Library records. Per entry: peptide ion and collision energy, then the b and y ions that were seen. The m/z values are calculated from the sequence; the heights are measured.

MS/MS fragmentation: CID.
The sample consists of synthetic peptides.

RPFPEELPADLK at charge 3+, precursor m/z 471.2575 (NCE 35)
147.113 1 y1
188.116 1 y3(2+)
201.118 2 b3(2+)
249.645 1 b4(2+)
254.161 44 b2
260.197 6 y2
272.160 27 y5(2+)
314.166 2 b5(2+)
328.703 8 y6(2+)
375.224 2 y3
378.687 10 b6(2+)
393.224 3 y7(2+)
401.230 4 b3
435.229 71 b7(2+)
446.261 2 y4
457.745 1 y8(2+)
483.756 1 b8(2+)
498.282 1 b4
506.271 4 y9(2+)
519.274 1 b9(2+)
543.314 74 y5
576.788 6 b10(2+)
579.806 100 y10(2+)
627.325 4 b5
628.332 1 y11(2+)
633.330 2 b11(2+)
656.398 8 y6
756.367 18 b6
785.440 5 y7
869.452 10 b7
914.483 1 y8
966.504 1 b8
1011.536 1 y9

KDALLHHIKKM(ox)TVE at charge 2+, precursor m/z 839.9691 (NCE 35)
244.129 1 b2
247.129 1 y2
315.166 1 b3
348.177 1 y3
428.250 2 b4
495.212 2 y4
501.276 1 y8(2+)
528.819 2 b9(2+)
541.334 7 b5
569.805 1 y9(2+)
592.867 3 b10(2+)
623.307 9 y5
626.348 1 y10(2+)
666.384 3 b11(2+)
678.393 16 b6
682.890 1 y11(2+)
716.908 12 b12(2+)
718.408 31 y12(2+)
751.402 9 y6
766.443 100 b13(2+)
775.922 17 y13(2+)
815.452 10 b7
864.486 5 y7
928.536 20 b8
1001.545 13 y8
1056.631 13 b9
1138.604 11 y9
1184.726 10 b10
1251.688 3 y10
1331.762 1 b11
1364.772 1 y11
1435.809 1 y12
1531.878 1 b13
1550.836 1 y13

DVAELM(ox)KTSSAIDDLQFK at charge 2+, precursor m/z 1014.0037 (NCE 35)
294.181 2 y2
415.182 6 b4
422.240 6 y3
496.242 1 b9(2+)
518.769 7 y9(2+)
528.266 11 b5
535.324 24 y4
562.285 4 y10(2+)
575.276 17 b11(2+)
650.351 50 y5
675.302 13 b6
689.332 2 b13(2+)
746.845 5 b14(2+)
750.374 20 y13(2+)
765.378 37 y6
803.387 12 b15(2+)
803.397 12 b7
806.916 27 y14(2+)
867.417 18 b16(2+)
871.438 11 y15(2+)
878.462 50 y7
904.444 26 b8
906.956 41 y16(2+)
940.951 26 b17(2+)
949.499 91 y8
956.490 48 y17(2+)
991.477 100 b9
1036.531 32 y9
1078.509 7 b10
1123.563 53 y10
1149.546 12 b11
1224.611 72 y11
1262.630 22 b12
1352.706 33 y12
1377.657 32 b13
1492.684 29 b14
1499.741 26 y13
1605.768 8 b15
1612.825 6 y14
1733.826 8 b16
1741.868 2 y15
1880.895 4 b17

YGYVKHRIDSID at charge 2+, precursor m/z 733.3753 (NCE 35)
221.092 1 b2
247.129 1 y2
334.161 2 y3
384.155 44 b3
428.220 1 y7(2+)
449.188 1 y4
452.743 3 b7(2+)
483.224 20 b4
492.267 7 y8(2+)
509.285 6 b8(2+)
541.801 8 y9(2+)
562.272 2 y5
566.799 96 b9(2+)
610.315 19 b10(2+)
611.319 6 b5
623.333 12 y10(2+)
651.844 18 y11(2+)
666.857 97 b11(2+)
718.373 32 y6
748.378 2 b6
855.432 100 y7
904.479 8 b7
983.527 36 y8
1017.563 8 b8
1082.595 9 y9
1132.590 6 b9
1219.622 1 b10
1245.659 1 y10
1302.680 1 y11

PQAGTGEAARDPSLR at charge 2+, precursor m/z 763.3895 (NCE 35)
226.119 1 b2
288.203 1 y2
297.156 1 b3
354.177 1 b4
375.235 1 y3
443.249 1 y8(2+)
455.225 5 b5
470.236 1 b10(2+)
472.288 95 y4
512.246 1 b6
536.281 1 y10(2+)
587.315 1 y5
615.315 1 y12(2+)
619.792 1 b13(2+)
641.289 5 b7
650.834 1 y13(2+)
676.334 1 b14(2+)
712.326 2 b8
743.416 1 y6
783.363 1 b9
885.490 2 y8
939.464 2 b10
1014.533 1 y9
1054.491 100 b11
1071.554 1 y10
1151.544 1 b12
1172.602 1 y11
1229.623 1 y12
1238.576 1 b13
1300.660 1 y13
1351.660 2 b14

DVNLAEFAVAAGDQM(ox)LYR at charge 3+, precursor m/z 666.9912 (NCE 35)
215.103 10 b2
226.137 4 y3(2+)
329.146 11 b3
338.182 18 y2
363.684 3 y5(2+)
421.197 5 y6(2+)
442.230 12 b4
449.708 8 y7(2+)
451.266 8 y3
485.227 11 y8(2+)
513.267 6 b5
520.745 20 y9(2+)
570.279 13 y10(2+)
598.302 12 y4
605.798 12 y11(2+)
642.309 36 b6
679.332 4 y12(2+)
726.360 11 y5
743.853 10 y13(2+)
779.372 43 y14(2+)
789.378 10 b7
835.914 26 y15(2+)
841.387 19 y6
860.415 15 b8
892.935 100 y16(2+)
898.409 42 y7
942.470 15 y17(2+)
959.483 19 b9
969.446 17 y8
1030.520 11 b10
1040.483 8 y9
1101.557 7 b11
1139.551 2 y10
1158.579 3 b12
1210.589 1 y11
1273.606 1 b13
1357.657 1 y12
1548.700 1 b15
1661.784 1 b16
1784.864 1 y16

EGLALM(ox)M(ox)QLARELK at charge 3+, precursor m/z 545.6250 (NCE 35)
187.071 1 b2
195.123 1 y3(2+)
260.197 3 y2
273.174 1 y4(2+)
300.155 1 b3
308.692 3 y5(2+)
365.235 3 y6(2+)
371.193 1 b4
389.239 1 y3
429.264 2 y7(2+)
484.277 21 b5
502.781 21 y8(2+)
576.299 79 y9(2+)
616.378 1 y5
623.818 1 b11(2+)
631.312 1 b6
632.841 100 y10(2+)
668.360 40 y11(2+)
688.339 2 b12(2+)
724.902 5 y12(2+)
744.881 1 b13(2+)
753.413 1 y13(2+)
778.347 1 b7
857.520 1 y7
906.406 1 b8
1004.556 1 y8
1090.527 1 b10

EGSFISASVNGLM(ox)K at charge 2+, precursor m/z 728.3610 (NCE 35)
274.103 3 b3
294.148 6 y2
407.232 1 y3
418.221 1 y8(2+)
421.172 4 b4
464.254 12 y4
518.279 1 y10(2+)
534.256 14 b5
578.297 27 y5
591.813 3 y11(2+)
621.288 4 b6
635.329 2 y12(2+)
663.840 3 y13(2+)
677.365 15 y6
692.325 9 b7
764.397 42 y7
779.357 3 b8
835.434 25 y8
878.425 4 b9
922.466 100 y9
992.468 5 b10
1035.550 18 y10
1049.490 1 b11
1162.574 2 b12
1182.619 3 y11
1269.651 1 y12
1309.609 3 b13
1326.672 1 y13

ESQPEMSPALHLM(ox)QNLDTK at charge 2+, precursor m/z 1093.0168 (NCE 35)
345.140 1 b3
363.187 3 y3
442.193 2 b4
476.271 5 y4
558.279 1 y9(2+)
571.236 4 b5
590.314 5 y5
604.274 1 b11(2+)
650.340 1 y11(2+)
698.866 4 y12(2+)
702.276 6 b6
718.373 5 y6
734.334 1 b13(2+)
742.382 8 y13(2+)
789.308 7 b7
798.363 4 b14(2+)
855.385 3 b15(2+)
865.408 17 y7
872.424 3 y15(2+)
886.361 1 b8
911.927 5 b16(2+)
920.950 100 y16(2+)
957.398 2 b9
969.440 22 b17(2+)
978.492 21 y8
984.979 10 y17(2+)
1019.964 11 b18(2+)
1028.495 40 y18(2+)
1070.482 22 b10
1115.551 26 y9
1207.541 6 b11
1228.635 13 y10
1299.673 3 y11
1320.625 8 b12
1396.725 56 y12
1467.661 9 b13
1483.757 24 y13
1595.719 3 b14
1614.798 9 y14
1709.762 2 b15
1822.846 4 b16
1937.873 15 b17
1968.952 1 y17

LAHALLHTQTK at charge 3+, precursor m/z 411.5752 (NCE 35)
147.113 3 y1
185.128 18 b2
197.116 1 b4(2+)
239.137 1 y4(2+)
248.160 3 y2
253.658 1 b5(2+)
307.666 14 y5(2+)
310.200 1 b6(2+)
322.187 18 b3
364.208 13 y6(2+)
376.219 2 y3
378.729 27 b7(2+)
393.224 6 b4
420.751 5 y7(2+)
429.253 2 b8(2+)
456.269 35 y8(2+)
477.267 30 y4
493.283 2 b9(2+)
506.309 10 b5
524.799 100 y9(2+)
543.806 11 b10(2+)
560.317 28 y10(2+)
614.326 9 y5
619.393 9 b6
727.410 4 y6
756.452 1 b7
840.494 5 y7
857.499 1 b8
911.531 3 y8
985.558 1 b9

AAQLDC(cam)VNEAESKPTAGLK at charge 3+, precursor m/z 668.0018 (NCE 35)
245.155 1 y5(2+)
260.197 1 y2
271.140 11 b3
317.218 1 y3
384.224 7 b4
388.255 1 y4
401.245 2 y8(2+)
465.766 2 y9(2+)
489.303 1 y5
499.251 5 b5
501.285 4 y10(2+)
565.806 2 y11(2+)
586.356 3 y6
622.828 19 y12(2+)
659.282 6 b6
708.825 1 b13(2+)
714.451 1 y7
752.377 34 y14(2+)
757.351 1 b14(2+)
758.350 2 b7
801.483 3 y8
807.875 1 b15(2+)
809.891 100 y15(2+)
843.394 1 b16(2+)
871.904 1 b17(2+)
872.393 1 b8
930.462 16 y17(2+)
930.525 16 y9
1001.436 1 b9
1001.563 1 y10
1072.473 1 b10
1130.605 1 y11
1201.515 1 b11

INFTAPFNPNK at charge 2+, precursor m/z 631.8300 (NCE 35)
228.134 11 b2
261.156 1 y2
310.164 1 y5(2+)
358.208 14 y3
375.203 11 b3
394.208 1 y7(2+)
472.251 5 y4
476.250 9 b4
518.267 11 y9(2+)
547.287 31 b5
575.288 6 y10(2+)
619.320 2 y5
644.340 1 b6
716.373 100 y6
787.410 32 y7
791.409 2 b7
888.457 40 y8
905.452 11 b8
1002.504 1 b9
1035.526 37 y9
1116.547 3 b10
1149.569 2 y10

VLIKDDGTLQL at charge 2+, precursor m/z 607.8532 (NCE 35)
213.160 9 b2
260.160 9 y2
285.186 1 b5(2+)
326.244 5 b3
371.211 1 b7(2+)
373.245 3 y3
421.735 1 b8(2+)
445.235 1 y8(2+)
454.339 1 b4
474.292 1 y4
478.277 9 b9(2+)
501.777 4 y9(2+)
531.314 2 y5
542.306 100 b10(2+)
558.319 2 y10(2+)
569.366 3 b5
646.341 2 y6
684.393 4 b6
741.414 2 b7
761.368 3 y7
842.462 15 b8
889.463 7 y8
955.546 30 b9
1002.547 15 y9
1083.604 4 b10
1115.631 1 y10